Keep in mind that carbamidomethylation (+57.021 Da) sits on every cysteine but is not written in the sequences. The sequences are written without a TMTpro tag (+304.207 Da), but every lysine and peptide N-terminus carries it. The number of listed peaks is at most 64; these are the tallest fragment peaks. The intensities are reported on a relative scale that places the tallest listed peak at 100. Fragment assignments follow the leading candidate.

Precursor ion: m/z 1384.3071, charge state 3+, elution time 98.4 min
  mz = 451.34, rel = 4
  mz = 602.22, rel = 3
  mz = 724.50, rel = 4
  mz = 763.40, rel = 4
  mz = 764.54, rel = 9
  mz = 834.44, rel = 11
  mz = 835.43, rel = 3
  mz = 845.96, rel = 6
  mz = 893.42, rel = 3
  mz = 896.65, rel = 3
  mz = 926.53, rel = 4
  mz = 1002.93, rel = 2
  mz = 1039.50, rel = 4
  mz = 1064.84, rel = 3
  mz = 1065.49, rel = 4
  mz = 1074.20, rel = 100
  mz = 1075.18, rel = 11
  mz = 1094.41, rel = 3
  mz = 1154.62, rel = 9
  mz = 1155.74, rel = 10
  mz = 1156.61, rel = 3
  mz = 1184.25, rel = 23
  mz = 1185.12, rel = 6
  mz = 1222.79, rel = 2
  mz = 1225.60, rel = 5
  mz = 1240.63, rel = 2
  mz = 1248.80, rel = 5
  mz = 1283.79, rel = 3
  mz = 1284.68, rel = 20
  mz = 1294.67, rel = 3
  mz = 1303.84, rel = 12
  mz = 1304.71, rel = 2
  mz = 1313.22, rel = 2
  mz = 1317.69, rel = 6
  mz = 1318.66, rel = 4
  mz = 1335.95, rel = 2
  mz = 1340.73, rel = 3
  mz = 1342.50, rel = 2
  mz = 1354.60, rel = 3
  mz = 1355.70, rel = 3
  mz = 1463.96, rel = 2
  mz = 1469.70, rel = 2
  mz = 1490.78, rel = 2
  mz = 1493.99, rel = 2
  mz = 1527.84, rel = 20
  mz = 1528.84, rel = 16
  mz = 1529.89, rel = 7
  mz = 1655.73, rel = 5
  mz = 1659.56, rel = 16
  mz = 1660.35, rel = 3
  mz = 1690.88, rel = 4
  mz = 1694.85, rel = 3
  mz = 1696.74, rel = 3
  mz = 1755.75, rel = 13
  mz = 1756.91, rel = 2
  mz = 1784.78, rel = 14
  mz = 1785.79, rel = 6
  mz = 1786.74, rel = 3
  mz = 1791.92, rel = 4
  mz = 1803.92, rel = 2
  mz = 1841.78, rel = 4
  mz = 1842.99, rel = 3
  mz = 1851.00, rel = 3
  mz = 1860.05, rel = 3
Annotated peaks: y1+ at 451.34; y3+ at 724.50; b4+ at 763.40; y10++ at 764.54; b5+ at 834.44; b5+ isotope at 835.43; y11++ at 845.96; y12++ at 896.65; y5+ at 926.53; b14++ at 1002.93; y6+ at 1039.50; y15++ at 1074.20; b7+ at 1094.41; y7+ at 1154.62; y16++ at 1155.74; y17++ at 1184.25; b8+ at 1225.60; y18++ at 1248.80; b19-H2O++ at 1303.84; y8+ at 1317.69; y8+ isotope at 1318.66; b9+ at 1354.60; b9+ isotope at 1355.70; b10+ at 1469.70; y10+ at 1527.84; y10+ isotope at 1528.84; b11+ at 1655.73; y24++ at 1659.56; y11+ at 1690.88; y25++ at 1694.85; b12+ at 1784.78; b12+ isotope at 1785.79; y12+ at 1791.92; b13+ at 1841.78
ID: EAEEAPYMEDWEGYPEETYPIYDLSDCIK
Probability correct: 99%
Bond coverage: 19 of 28; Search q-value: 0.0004

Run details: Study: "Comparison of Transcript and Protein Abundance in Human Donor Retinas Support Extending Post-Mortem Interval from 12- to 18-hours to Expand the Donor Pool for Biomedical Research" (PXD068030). Biological source: Homo sapiens. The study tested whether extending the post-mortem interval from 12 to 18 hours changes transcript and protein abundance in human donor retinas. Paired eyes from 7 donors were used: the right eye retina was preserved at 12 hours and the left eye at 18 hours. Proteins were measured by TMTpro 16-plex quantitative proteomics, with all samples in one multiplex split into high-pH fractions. The sample: material: retina (macular punch inferior to fovea); mixed in multiplex: post-mortem interval 12 h and 18 h, 7 donors; fraction: high pH fraction 20% acetonitrile. Protease for the digest: trypsin. For these measurements the instrument was Orbitrap Eclipse and fragmentation was done by CID. Fragment masses are of low resolution, good to about 0.5 m/z.